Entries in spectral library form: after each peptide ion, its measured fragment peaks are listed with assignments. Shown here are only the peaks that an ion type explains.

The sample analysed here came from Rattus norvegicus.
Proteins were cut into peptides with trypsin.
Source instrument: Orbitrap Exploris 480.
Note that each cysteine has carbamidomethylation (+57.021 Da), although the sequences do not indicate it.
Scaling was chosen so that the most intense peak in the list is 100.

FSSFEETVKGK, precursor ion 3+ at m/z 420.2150
{120.08, 100} [F immonium] {129.10, 22} [y1-H2O] {147.08, 4} [int. SS-CO] {147.11, 4} [y1] {173.13, 2} [int. TV-CO] {175.07, 3} [int. SS] {201.12, 1} [int. TV] {204.13, 7} [y2] {207.11, 26} [a2] {228.17, 1} [int. VK]
{235.11, 8} [b2] {249.12, 3} [int. FE-CO] {277.12, 3} [int. FE] {322.14, 1} [b3] {322.19, 1} [y6-H2O 2+] {332.23, 7} [y3] {342.13, 2} [int. EET-H2O] {360.14, 1} [int. EET] {431.30, 3} [y4] {532.35, 4} [y5]
{661.39, 8} [y6] {790.43, 11} [y7] {937.50, 3} [y8] {1024.52, 1} [y9]
Match confidence: 99%

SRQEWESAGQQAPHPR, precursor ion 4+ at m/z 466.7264
{159.09, 87} [W immonium] {175.12, 28} [y1] {244.14, 10} [b2] {257.12, 13} [int. AGQ] {272.17, 59} [y2] {372.20, 9} [b3] {409.23, 9} [y3] {473.25, 21} [a4] {501.24, 75} [b4] {506.28, 100} [y4]
{577.32, 48} [y5] {687.32, 10} [b5] {705.38, 45} [y6] {816.36, 13} [b6] {816.42, 9} [y7-NH3] {890.46, 35} [y8] {1048.53, 10} [y10]
Match confidence: 99%